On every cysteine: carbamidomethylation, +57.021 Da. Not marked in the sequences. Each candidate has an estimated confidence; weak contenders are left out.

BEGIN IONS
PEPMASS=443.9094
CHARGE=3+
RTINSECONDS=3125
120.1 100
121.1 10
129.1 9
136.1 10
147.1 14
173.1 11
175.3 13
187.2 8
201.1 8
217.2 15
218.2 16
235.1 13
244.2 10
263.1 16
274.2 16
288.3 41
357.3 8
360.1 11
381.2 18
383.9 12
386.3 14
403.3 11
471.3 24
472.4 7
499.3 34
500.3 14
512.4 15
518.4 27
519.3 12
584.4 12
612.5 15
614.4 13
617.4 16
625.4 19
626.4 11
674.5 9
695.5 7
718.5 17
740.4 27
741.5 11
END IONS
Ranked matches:
1. RGDGLLTVDDLR (near certain)
Chemical formula: C55H96N18O20; Calculated mass: 1328.7048 Da; Matched intensity: 37%; Bond coverage: 8 of 11; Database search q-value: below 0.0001; Protein: EF hand domain-containing protein (TGME49_280480, A0A125YVX1); Observed mass: 1328.706 Da; Order not shown by the fragments: R1-G4
Identified fragments: 129.1 a1; 175.3 y1; 288.3 y2; 357.3 b7++; 386.3 b4; 403.3 y3; 471.3 a5; 499.3 b5; 518.4 y4; 519.3 y4 13C; 612.5 b6; 617.4 y5; 695.5 b7-H2O; 718.5 y6

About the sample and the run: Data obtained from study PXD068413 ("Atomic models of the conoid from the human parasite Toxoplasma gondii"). Sample organism: Toxoplasma gondii. The enzyme used for digestion was trypsin. MS instrument: Orbitrap Eclipse. Fragments were measured at unit resolution, so match them within 0.5 m/z.